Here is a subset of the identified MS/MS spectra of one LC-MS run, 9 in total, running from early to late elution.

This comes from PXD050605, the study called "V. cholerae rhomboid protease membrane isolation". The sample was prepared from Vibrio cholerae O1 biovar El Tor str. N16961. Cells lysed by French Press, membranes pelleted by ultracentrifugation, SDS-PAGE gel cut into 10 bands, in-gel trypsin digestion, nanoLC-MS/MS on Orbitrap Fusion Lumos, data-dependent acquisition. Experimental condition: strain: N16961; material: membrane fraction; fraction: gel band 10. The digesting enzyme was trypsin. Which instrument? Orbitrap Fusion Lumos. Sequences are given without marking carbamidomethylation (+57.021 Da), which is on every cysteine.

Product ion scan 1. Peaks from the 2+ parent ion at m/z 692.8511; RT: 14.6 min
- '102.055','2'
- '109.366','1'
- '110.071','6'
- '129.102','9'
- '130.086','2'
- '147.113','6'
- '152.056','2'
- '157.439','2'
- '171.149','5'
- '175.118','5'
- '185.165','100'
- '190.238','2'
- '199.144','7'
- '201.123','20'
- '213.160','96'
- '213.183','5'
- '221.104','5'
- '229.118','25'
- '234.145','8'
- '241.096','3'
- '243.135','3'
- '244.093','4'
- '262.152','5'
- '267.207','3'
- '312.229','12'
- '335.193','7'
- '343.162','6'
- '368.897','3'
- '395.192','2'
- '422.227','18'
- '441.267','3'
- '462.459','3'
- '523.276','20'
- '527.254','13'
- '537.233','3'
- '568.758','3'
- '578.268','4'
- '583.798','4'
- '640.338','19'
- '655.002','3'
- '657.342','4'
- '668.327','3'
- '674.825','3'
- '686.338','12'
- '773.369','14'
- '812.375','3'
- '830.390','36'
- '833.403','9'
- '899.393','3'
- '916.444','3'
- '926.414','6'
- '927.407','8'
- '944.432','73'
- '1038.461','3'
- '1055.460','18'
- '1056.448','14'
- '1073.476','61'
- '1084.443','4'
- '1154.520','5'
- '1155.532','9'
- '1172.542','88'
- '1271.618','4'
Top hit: LVVENGSYTSTSK
Confidence: very strong
Fragment ions:
- '102.055','2' (immonium E)
- '109.366','1' (?)
- '110.071','6' (?)
- '129.102','9' (y1-H2O)
- '130.086','2' (y1-NH3)
- '147.113','6' (y1)
- '152.056','2' (?)
- '157.439','2' (?)
- '171.149','5' (int. VV-CO)
- '175.118','5' (?)
- '185.165','100' (a2)
- '190.238','2' (?)
- '199.144','7' (int. VV)
- '201.123','20' (int. VE-CO)
- '213.160','96' (b2)
- '213.183','5' (?)
- '221.104','5' (?)
- '229.118','25' (int. VE)
- '234.145','8' (y2)
- '241.096','3' (?)
- '243.135','3' (?)
- '244.093','4' (int. EN)
- '262.152','5' (?)
- '267.207','3' (?)
- '312.229','12' (b3)
- '335.193','7' (y3)
- '343.162','6' (int. VEN)
- '368.897','3' (?)
- '395.192','2' (?)
- '422.227','18' (y4)
- '441.267','3' (b4)
- '462.459','3' (?)
- '523.276','20' (y5)
- '527.254','13' (?)
- '537.233','3' (?)
- '568.758','3' (?)
- '578.268','4' (y11-NH3²⁺)
- '583.798','4' (?)
- '640.338','19' (?)
- '655.002','3' (?)
- '657.342','4' (?)
- '668.327','3' (y6-H2O)
- '674.825','3' (?)
- '686.338','12' (y6)
- '773.369','14' (y7)
- '812.375','3' (y8-H2O)
- '830.390','36' (y8)
- '833.403','9' (?)
- '899.393','3' (?)
- '916.444','3' (?)
- '926.414','6' (y9-H2O)
- '927.407','8' (y9-NH3)
- '944.432','73' (y9)
- '1038.461','3' (?)
- '1055.460','18' (y10-H2O)
- '1056.448','14' (y10-NH3)
- '1073.476','61' (y10)
- '1084.443','4' (?)
- '1154.520','5' (?)
- '1155.532','9' (y11-NH3)
- '1172.542','88' (y11)
- '1271.618','4' (y12)

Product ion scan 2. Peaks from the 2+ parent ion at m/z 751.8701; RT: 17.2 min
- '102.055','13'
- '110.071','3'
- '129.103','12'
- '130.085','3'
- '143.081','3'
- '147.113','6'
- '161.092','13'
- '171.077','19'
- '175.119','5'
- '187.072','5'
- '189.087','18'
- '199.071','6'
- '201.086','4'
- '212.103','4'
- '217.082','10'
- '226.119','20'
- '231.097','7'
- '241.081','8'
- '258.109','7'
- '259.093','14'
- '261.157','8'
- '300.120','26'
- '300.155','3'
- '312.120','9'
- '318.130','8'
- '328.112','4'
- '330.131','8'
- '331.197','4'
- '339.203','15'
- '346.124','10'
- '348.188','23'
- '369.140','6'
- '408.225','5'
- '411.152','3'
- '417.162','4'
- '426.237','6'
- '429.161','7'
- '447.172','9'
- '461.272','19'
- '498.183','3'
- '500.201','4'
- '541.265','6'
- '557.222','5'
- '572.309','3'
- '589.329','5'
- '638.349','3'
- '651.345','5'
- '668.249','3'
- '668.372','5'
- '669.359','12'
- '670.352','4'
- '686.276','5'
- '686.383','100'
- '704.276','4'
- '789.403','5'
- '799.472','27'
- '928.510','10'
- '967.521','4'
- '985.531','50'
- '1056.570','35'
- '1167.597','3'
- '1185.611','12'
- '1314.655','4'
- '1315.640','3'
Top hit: TSEEAGELPQLSNK
Confidence: very strong
Fragment ions:
- '102.055','13' (immonium E)
- '110.071','3' (?)
- '129.103','12' (y1-H2O)
- '130.085','3' (y1-NH3)
- '143.081','3' (?)
- '147.113','6' (y1)
- '161.092','13' (a2)
- '171.077','19' (b2-H2O)
- '175.119','5' (?)
- '187.072','5' (int. GE)
- '189.087','18' (b2)
- '199.071','6' (int. SE-H2O)
- '201.086','4' (int. EA)
- '212.103','4' (?)
- '217.082','10' (int. SE)
- '226.119','20' (int. PQ)
- '231.097','7' (int. EE-CO)
- '241.081','8' (int. EE-H2O)
- '258.109','7' (int. EAG)
- '259.093','14' (int. EE)
- '261.157','8' (y2)
- '300.120','26' (b3-H2O)
- '300.155','3' (int. GEL)
- '312.120','9' (int. EEA-H2O)
- '318.130','8' (b3)
- '328.112','4' (int. SEE-H2O)
- '330.131','8' (int. EEA)
- '331.197','4' (?)
- '339.203','15' (int. LPQ)
- '346.124','10' (int. SEE)
- '348.188','23' (y3)
- '369.140','6' (?)
- '408.225','5' (?)
- '411.152','3' (?)
- '417.162','4' (int. SEEA)
- '426.237','6' (int. PQLS)
- '429.161','7' (b4-H2O)
- '447.172','9' (b4)
- '461.272','19' (y4)
- '498.183','3' (?)
- '500.201','4' (b5-H2O)
- '541.265','6' (?)
- '557.222','5' (b6-H2O)
- '572.309','3' (y5-NH3)
- '589.329','5' (y5)
- '638.349','3' (?)
- '651.345','5' (?)
- '668.249','3' (?)
- '668.372','5' (y6-H2O)
- '669.359','12' (y6-NH3)
- '670.352','4' (?)
- '686.276','5' (?)
- '686.383','100' (y6)
- '704.276','4' (b7)
- '789.403','5' (?)
- '799.472','27' (y7)
- '928.510','10' (y8)
- '967.521','4' (y9-H2O)
- '985.531','50' (y9)
- '1056.570','35' (y10)
- '1167.597','3' (y11-H2O)
- '1185.611','12' (y11)
- '1314.655','4' (y12)
- '1315.640','3' (?)

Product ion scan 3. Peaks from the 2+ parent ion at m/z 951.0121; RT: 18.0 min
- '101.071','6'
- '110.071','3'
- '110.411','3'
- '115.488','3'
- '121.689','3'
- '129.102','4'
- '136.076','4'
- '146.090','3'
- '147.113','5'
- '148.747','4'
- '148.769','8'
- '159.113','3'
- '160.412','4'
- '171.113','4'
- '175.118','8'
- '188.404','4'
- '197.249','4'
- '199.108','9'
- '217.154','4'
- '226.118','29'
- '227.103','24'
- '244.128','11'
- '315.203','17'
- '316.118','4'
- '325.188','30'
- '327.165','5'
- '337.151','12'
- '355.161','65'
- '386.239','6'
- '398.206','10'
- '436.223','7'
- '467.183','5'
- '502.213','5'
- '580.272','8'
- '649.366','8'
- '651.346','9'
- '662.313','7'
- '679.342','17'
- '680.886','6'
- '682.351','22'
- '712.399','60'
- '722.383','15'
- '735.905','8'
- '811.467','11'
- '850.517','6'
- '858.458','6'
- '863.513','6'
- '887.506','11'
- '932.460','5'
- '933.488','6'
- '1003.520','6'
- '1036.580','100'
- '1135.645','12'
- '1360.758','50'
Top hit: SVPEQPQVPQVPTQAPAK
Confidence: strong
Fragment ions:
- '101.071','6' (immonium Q)
- '110.071','3' (?)
- '110.411','3' (?)
- '115.488','3' (?)
- '121.689','3' (?)
- '129.102','4' (y1-H2O)
- '136.076','4' (?)
- '146.090','3' (?)
- '147.113','5' (y1)
- '148.747','4' (?)
- '148.769','8' (?)
- '159.113','3' (a2)
- '160.412','4' (?)
- '171.113','4' (int. PT-CO)
- '175.118','8' (?)
- '188.404','4' (?)
- '197.249','4' (?)
- '199.108','9' (int. PT)
- '217.154','4' (?)
- '226.118','29' (int. QP)
- '227.103','24' (int. PE)
- '244.128','11' (?)
- '315.203','17' (y3)
- '316.118','4' (?)
- '325.188','30' (int. PQV)
- '327.165','5' (int. PTQ)
- '337.151','12' (int. PEQ-H2O)
- '355.161','65' (int. PEQ)
- '386.239','6' (y4)
- '398.206','10' (int. PTQA)
- '436.223','7' (?)
- '467.183','5' (?)
- '502.213','5' (?)
- '580.272','8' (int. PEQPQ)
- '649.366','8' (int. PQVPQV)
- '651.346','9' (int. PQVPTQ)
- '662.313','7' (?)
- '679.342','17' (int. PEQPQV)
- '680.886','6' (y13²⁺)
- '682.351','22' (?)
- '712.399','60' (y7)
- '722.383','15' (?)
- '735.905','8' (y14-H2O²⁺)
- '811.467','11' (y8)
- '850.517','6' (?)
- '858.458','6' (?)
- '863.513','6' (?)
- '887.506','11' (?)
- '932.460','5' (?)
- '933.488','6' (?)
- '1003.520','6' (?)
- '1036.580','100' (y10)
- '1135.645','12' (y11)
- '1360.758','50' (y13)

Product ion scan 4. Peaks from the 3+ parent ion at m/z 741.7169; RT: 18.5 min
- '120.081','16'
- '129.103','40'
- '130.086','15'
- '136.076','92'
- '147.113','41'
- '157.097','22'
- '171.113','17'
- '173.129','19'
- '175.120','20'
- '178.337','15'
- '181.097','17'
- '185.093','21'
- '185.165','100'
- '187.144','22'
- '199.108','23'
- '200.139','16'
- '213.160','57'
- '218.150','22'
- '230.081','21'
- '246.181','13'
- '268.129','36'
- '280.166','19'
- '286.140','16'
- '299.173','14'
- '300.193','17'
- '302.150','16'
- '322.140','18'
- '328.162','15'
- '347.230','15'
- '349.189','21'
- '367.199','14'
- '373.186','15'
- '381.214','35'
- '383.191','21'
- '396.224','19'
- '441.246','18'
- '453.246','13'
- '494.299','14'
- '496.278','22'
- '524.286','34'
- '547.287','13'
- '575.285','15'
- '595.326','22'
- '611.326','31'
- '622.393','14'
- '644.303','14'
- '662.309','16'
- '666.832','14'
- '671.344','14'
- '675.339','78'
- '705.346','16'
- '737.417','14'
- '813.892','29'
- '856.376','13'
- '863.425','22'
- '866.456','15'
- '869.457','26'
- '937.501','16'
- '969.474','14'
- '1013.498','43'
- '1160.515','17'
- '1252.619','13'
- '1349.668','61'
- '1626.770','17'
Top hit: LVSPTVGGYPSNNAEDKIYAK
Confidence: very strong
Fragment ions:
- '120.081','16' (?)
- '129.103','40' (y1-H2O)
- '130.086','15' (y1-NH3)
- '136.076','92' (immonium Y)
- '147.113','41' (y1)
- '157.097','22' (int. VG)
- '171.113','17' (int. PT-CO)
- '173.129','19' (?)
- '175.120','20' (?)
- '178.337','15' (?)
- '181.097','17' (int. PT-H2O)
- '185.093','21' (int. SP)
- '185.165','100' (a2)
- '187.144','22' (?)
- '199.108','23' (int. PT)
- '200.139','16' (y2-H2O)
- '213.160','57' (b2)
- '218.150','22' (y2)
- '230.081','21' (?)
- '246.181','13' (?)
- '268.129','36' (int. SPT-H2O)
- '280.166','19' (?)
- '286.140','16' (int. SPT)
- '299.173','14' (?)
- '300.193','17' (b3)
- '302.150','16' (?)
- '322.140','18' (?)
- '328.162','15' (?)
- '347.230','15' (?)
- '349.189','21' (?)
- '367.199','14' (?)
- '373.186','15' (?)
- '381.214','35' (y3)
- '383.191','21' (?)
- '396.224','19' (?)
- '441.246','18' (?)
- '453.246','13' (?)
- '494.299','14' (y4)
- '496.278','22' (?)
- '524.286','34' (?)
- '547.287','13' (?)
- '575.285','15' (int. PTVGGY)
- '595.326','22' (?)
- '611.326','31' (?)
- '622.393','14' (y5)
- '644.303','14' (?)
- '662.309','16' (?)
- '666.832','14' (y12-NH3²⁺)
- '671.344','14' (?)
- '675.339','78' (y12²⁺)
- '705.346','16' (?)
- '737.417','14' (y6)
- '813.892','29' (y15²⁺)
- '856.376','13' (?)
- '863.425','22' (y16²⁺)
- '866.456','15' (y7)
- '869.457','26' (?)
- '937.501','16' (y8)
- '969.474','14' (?)
- '1013.498','43' (?)
- '1160.515','17' (?)
- '1252.619','13' (y11)
- '1349.668','61' (y12)
- '1626.770','17' (y15)

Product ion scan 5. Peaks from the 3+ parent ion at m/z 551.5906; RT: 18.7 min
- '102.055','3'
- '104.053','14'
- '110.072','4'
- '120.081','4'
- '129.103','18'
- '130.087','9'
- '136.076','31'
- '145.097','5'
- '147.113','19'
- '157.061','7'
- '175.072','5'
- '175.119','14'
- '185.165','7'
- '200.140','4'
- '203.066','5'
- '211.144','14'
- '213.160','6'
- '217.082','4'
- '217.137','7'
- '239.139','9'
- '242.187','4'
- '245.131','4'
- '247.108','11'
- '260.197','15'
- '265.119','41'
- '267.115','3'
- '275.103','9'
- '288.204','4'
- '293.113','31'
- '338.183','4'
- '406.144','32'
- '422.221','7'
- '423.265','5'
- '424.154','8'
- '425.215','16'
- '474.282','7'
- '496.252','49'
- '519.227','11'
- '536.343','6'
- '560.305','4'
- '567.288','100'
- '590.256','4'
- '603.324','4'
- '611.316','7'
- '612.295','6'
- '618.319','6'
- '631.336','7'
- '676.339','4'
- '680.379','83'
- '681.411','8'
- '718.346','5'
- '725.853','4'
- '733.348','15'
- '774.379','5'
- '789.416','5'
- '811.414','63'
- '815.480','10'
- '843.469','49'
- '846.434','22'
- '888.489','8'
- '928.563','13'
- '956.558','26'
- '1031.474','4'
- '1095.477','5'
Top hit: SDNLKTEM[+15.9949]DEWIR
Confidence: strong
Fragment ions:
- '102.055','3' (immonium E)
- '104.053','14' (immonium M)
- '110.072','4' (?)
- '120.081','4' (?)
- '129.103','18' (?)
- '130.087','9' (?)
- '136.076','31' (?)
- '145.097','5' (?)
- '147.113','19' (?)
- '157.061','7' (?)
- '175.072','5' (a2)
- '175.119','14' (y1)
- '185.165','7' (?)
- '200.140','4' (?)
- '203.066','5' (b2)
- '211.144','14' (?)
- '213.160','6' (?)
- '217.082','4' (?)
- '217.137','7' (?)
- '239.139','9' (?)
- '242.187','4' (?)
- '245.131','4' (?)
- '247.108','11' (?)
- '260.197','15' (?)
- '265.119','41' (?)
- '267.115','3' (?)
- '275.103','9' (?)
- '288.204','4' (y2)
- '293.113','31' (?)
- '338.183','4' (?)
- '406.144','32' (?)
- '422.221','7' (?)
- '423.265','5' (?)
- '424.154','8' (?)
- '425.215','16' (?)
- '474.282','7' (y3)
- '496.252','49' (?)
- '519.227','11' (?)
- '536.343','6' (?)
- '560.305','4' (?)
- '567.288','100' (?)
- '590.256','4' (?)
- '603.324','4' (y4)
- '611.316','7' (?)
- '612.295','6' (y9²⁺)
- '618.319','6' (?)
- '631.336','7' (?)
- '676.339','4' (?)
- '680.379','83' (?)
- '681.411','8' (?)
- '718.346','5' (y5)
- '725.853','4' (y11²⁺)
- '733.348','15' (?)
- '774.379','5' (?)
- '789.416','5' (?)
- '811.414','63' (?)
- '815.480','10' (?)
- '843.469','49' (?)
- '846.434','22' (?)
- '888.489','8' (?)
- '928.563','13' (?)
- '956.558','26' (?)
- '1031.474','4' (y8-CH4SO)
- '1095.477','5' (y8)

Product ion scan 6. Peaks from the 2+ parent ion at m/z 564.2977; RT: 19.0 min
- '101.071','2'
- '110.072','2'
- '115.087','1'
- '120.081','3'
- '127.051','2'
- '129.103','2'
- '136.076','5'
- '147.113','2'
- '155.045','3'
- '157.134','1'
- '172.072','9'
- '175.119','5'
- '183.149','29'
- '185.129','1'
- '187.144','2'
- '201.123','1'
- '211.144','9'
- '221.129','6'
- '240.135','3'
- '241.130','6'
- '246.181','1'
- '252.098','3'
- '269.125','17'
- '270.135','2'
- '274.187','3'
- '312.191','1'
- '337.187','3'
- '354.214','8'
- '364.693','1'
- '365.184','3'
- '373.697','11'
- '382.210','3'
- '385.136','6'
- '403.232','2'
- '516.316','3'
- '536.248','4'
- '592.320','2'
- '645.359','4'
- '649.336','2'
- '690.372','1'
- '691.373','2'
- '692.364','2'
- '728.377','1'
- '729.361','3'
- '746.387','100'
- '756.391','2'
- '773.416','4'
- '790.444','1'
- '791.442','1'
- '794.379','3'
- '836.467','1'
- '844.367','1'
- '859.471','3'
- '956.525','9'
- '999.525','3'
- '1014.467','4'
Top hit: GNPIPLTMER
Confidence: very strong
Fragment ions:
- '101.071','2' (?)
- '110.072','2' (?)
- '115.087','1' (?)
- '120.081','3' (?)
- '127.051','2' (?)
- '129.103','2' (?)
- '136.076','5' (?)
- '147.113','2' (?)
- '155.045','3' (b2-NH3)
- '157.134','1' (?)
- '172.072','9' (b2)
- '175.119','5' (y1)
- '183.149','29' (int. PI-CO)
- '185.129','1' (?)
- '187.144','2' (?)
- '201.123','1' (?)
- '211.144','9' (int. PI)
- '221.129','6' (?)
- '240.135','3' (?)
- '241.130','6' (a3)
- '246.181','1' (?)
- '252.098','3' (b3-NH3)
- '269.125','17' (b3)
- '270.135','2' (?)
- '274.187','3' (?)
- '312.191','1' (int. PLT)
- '337.187','3' (?)
- '354.214','8' (a4)
- '364.693','1' (y6-H2O²⁺)
- '365.184','3' (b4-NH3)
- '373.697','11' (y6²⁺)
- '382.210','3' (b4)
- '385.136','6' (?)
- '403.232','2' (?)
- '516.316','3' (?)
- '536.248','4' (y4)
- '592.320','2' (?)
- '645.359','4' (?)
- '649.336','2' (y5)
- '690.372','1' (?)
- '691.373','2' (?)
- '692.364','2' (?)
- '728.377','1' (y6-H2O)
- '729.361','3' (y6-NH3)
- '746.387','100' (y6)
- '756.391','2' (?)
- '773.416','4' (?)
- '790.444','1' (?)
- '791.442','1' (?)
- '794.379','3' (?)
- '836.467','1' (?)
- '844.367','1' (?)
- '859.471','3' (y7)
- '956.525','9' (y8)
- '999.525','3' (?)
- '1014.467','4' (?)
Probably co-isolated: IKHEIGSAYPGDDVQEIEVR, charge 4, m/z 564.54; its peaks: y2 274.187; y3 403.232; y4 516.316; y5 645.359; y6 773.416; b8 836.467; b9 999.525

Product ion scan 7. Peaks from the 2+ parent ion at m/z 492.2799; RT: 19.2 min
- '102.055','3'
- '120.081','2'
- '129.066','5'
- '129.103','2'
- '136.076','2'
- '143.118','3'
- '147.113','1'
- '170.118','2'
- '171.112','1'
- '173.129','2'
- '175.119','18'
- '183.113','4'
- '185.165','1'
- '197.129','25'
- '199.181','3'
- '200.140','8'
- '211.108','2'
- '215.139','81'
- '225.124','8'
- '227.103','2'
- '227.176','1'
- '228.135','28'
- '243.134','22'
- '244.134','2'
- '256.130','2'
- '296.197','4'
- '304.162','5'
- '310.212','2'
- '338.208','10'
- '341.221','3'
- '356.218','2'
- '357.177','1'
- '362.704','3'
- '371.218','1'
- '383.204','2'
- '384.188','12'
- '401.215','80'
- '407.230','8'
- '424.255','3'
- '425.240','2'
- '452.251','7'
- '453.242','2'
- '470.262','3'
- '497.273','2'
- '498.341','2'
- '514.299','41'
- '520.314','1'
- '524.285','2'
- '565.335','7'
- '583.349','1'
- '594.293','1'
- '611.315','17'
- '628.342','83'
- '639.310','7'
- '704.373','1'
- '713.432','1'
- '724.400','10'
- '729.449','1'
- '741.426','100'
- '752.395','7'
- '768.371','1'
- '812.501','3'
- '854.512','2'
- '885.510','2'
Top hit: EILNLPER
Confidence: very strong
Fragment ions:
- '102.055','3' (a1)
- '120.081','2' (?)
- '129.066','5' (?)
- '129.103','2' (?)
- '136.076','2' (?)
- '143.118','3' (?)
- '147.113','1' (?)
- '170.118','2' (?)
- '171.112','1' (?)
- '173.129','2' (?)
- '175.119','18' (y1)
- '183.113','4' (?)
- '185.165','1' (?)
- '197.129','25' (?)
- '199.181','3' (int. IL-CO)
- '200.140','8' (int. LN-CO)
- '211.108','2' (?)
- '215.139','81' (a2)
- '225.124','8' (b2-H2O)
- '227.103','2' (int. PE)
- '227.176','1' (int. IL)
- '228.135','28' (int. LN)
- '243.134','22' (b2)
- '244.134','2' (?)
- '256.130','2' (?)
- '296.197','4' (?)
- '304.162','5' (y2)
- '310.212','2' (?)
- '338.208','10' (b3-H2O)
- '341.221','3' (int. ILN)
- '356.218','2' (b3)
- '357.177','1' (?)
- '362.704','3' (y6-NH3²⁺)
- '371.218','1' (y6²⁺)
- '383.204','2' (y3-H2O)
- '384.188','12' (y3-NH3)
- '401.215','80' (y3)
- '407.230','8' (?)
- '424.255','3' (?)
- '425.240','2' (?)
- '452.251','7' (b4-H2O)
- '453.242','2' (?)
- '470.262','3' (b4)
- '497.273','2' (y4-NH3)
- '498.341','2' (?)
- '514.299','41' (y4)
- '520.314','1' (?)
- '524.285','2' (?)
- '565.335','7' (b5-H2O)
- '583.349','1' (b5)
- '594.293','1' (?)
- '611.315','17' (y5-NH3)
- '628.342','83' (y5)
- '639.310','7' (?)
- '704.373','1' (?)
- '713.432','1' (?)
- '724.400','10' (y6-NH3)
- '729.449','1' (?)
- '741.426','100' (y6)
- '752.395','7' (?)
- '768.371','1' (?)
- '812.501','3' (?)
- '854.512','2' (y7)
- '885.510','2' (?)

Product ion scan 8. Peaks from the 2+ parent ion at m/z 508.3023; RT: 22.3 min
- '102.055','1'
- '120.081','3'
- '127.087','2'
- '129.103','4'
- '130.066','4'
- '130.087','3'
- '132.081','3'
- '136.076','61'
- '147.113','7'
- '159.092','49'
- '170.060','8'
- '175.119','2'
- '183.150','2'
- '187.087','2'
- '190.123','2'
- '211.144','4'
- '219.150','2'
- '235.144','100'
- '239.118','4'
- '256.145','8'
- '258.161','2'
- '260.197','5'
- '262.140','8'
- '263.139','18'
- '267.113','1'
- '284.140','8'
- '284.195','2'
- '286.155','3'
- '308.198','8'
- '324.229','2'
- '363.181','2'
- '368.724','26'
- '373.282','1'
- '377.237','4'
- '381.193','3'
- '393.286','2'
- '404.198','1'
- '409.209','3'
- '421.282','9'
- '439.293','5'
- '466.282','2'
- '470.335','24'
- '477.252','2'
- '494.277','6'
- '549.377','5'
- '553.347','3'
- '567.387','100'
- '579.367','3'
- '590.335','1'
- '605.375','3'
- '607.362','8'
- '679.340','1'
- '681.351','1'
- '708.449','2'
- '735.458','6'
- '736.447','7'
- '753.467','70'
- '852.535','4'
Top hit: YVWPPIIK
Confidence: very strong
Fragment ions:
- '102.055','1' (?)
- '120.081','3' (?)
- '127.087','2' (?)
- '129.103','4' (y1-H2O)
- '130.066','4' (?)
- '130.087','3' (y1-NH3)
- '132.081','3' (?)
- '136.076','61' (immonium Y)
- '147.113','7' (y1)
- '159.092','49' (immonium W)
- '170.060','8' (?)
- '175.119','2' (?)
- '183.150','2' (int. PI-CO)
- '187.087','2' (?)
- '190.123','2' (?)
- '211.144','4' (int. PI)
- '219.150','2' (?)
- '235.144','100' (a2)
- '239.118','4' (?)
- '256.145','8' (int. WP-CO)
- '258.161','2' (int. VW-CO)
- '260.197','5' (y2)
- '262.140','8' (?)
- '263.139','18' (b2)
- '267.113','1' (?)
- '284.140','8' (int. WP)
- '284.195','2' (y5²⁺)
- '286.155','3' (int. VW)
- '308.198','8' (int. PPI)
- '324.229','2' (int. PII)
- '363.181','2' (?)
- '368.724','26' (y6-NH3²⁺)
- '373.282','1' (y3)
- '377.237','4' (y6²⁺)
- '381.193','3' (int. WPP)
- '393.286','2' (?)
- '404.198','1' (?)
- '409.209','3' (?)
- '421.282','9' (int. PPII)
- '439.293','5' (?)
- '466.282','2' (?)
- '470.335','24' (y4)
- '477.252','2' (?)
- '494.277','6' (int. WPPI)
- '549.377','5' (?)
- '553.347','3' (?)
- '567.387','100' (y5)
- '579.367','3' (?)
- '590.335','1' (?)
- '605.375','3' (?)
- '607.362','8' (?)
- '679.340','1' (?)
- '681.351','1' (?)
- '708.449','2' (?)
- '735.458','6' (?)
- '736.447','7' (y6-NH3)
- '753.467','70' (y6)
- '852.535','4' (y7)

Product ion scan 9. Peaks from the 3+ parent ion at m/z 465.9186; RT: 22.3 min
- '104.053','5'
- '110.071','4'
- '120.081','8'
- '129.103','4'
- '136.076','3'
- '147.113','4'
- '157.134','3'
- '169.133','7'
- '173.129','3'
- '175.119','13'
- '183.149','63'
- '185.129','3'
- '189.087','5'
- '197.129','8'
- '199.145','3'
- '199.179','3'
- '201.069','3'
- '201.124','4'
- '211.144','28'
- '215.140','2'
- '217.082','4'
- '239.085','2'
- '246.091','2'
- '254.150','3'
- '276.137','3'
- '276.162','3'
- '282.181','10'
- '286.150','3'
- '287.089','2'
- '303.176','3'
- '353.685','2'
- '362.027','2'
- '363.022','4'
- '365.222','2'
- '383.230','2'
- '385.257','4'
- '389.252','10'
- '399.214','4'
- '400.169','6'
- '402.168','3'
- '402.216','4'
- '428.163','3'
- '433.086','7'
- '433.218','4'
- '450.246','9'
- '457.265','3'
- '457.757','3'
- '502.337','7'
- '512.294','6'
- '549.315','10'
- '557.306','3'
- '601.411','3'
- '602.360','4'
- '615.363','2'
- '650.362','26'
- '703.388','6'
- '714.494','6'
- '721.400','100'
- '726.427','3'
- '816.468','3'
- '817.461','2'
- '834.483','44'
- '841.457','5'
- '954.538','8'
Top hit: MNPVIDTILSHR
Confidence: strong
Fragment ions:
- '104.053','5' (immonium M)
- '110.071','4' (immonium H)
- '120.081','8' (?)
- '129.103','4' (?)
- '136.076','3' (?)
- '147.113','4' (?)
- '157.134','3' (?)
- '169.133','7' (?)
- '173.129','3' (?)
- '175.119','13' (y1)
- '183.149','63' (?)
- '185.129','3' (?)
- '189.087','5' (?)
- '197.129','8' (?)
- '199.145','3' (?)
- '199.179','3' (?)
- '201.069','3' (?)
- '201.124','4' (?)
- '211.144','28' (?)
- '215.140','2' (?)
- '217.082','4' (?)
- '239.085','2' (?)
- '246.091','2' (b2)
- '254.150','3' (?)
- '276.137','3' (?)
- '276.162','3' (?)
- '282.181','10' (?)
- '286.150','3' (?)
- '287.089','2' (?)
- '303.176','3' (?)
- '353.685','2' (?)
- '362.027','2' (?)
- '363.022','4' (?)
- '365.222','2' (?)
- '383.230','2' (?)
- '385.257','4' (?)
- '389.252','10' (?)
- '399.214','4' (y3)
- '400.169','6' (?)
- '402.168','3' (?)
- '402.216','4' (?)
- '428.163','3' (?)
- '433.086','7' (?)
- '433.218','4' (?)
- '450.246','9' (?)
- '457.265','3' (?)
- '457.757','3' (?)
- '502.337','7' (?)
- '512.294','6' (y4)
- '549.315','10' (?)
- '557.306','3' (?)
- '601.411','3' (?)
- '602.360','4' (?)
- '615.363','2' (?)
- '650.362','26' (?)
- '703.388','6' (?)
- '714.494','6' (?)
- '721.400','100' (?)
- '726.427','3' (y6)
- '816.468','3' (?)
- '817.461','2' (?)
- '834.483','44' (?)
- '841.457','5' (y7)
- '954.538','8' (y8)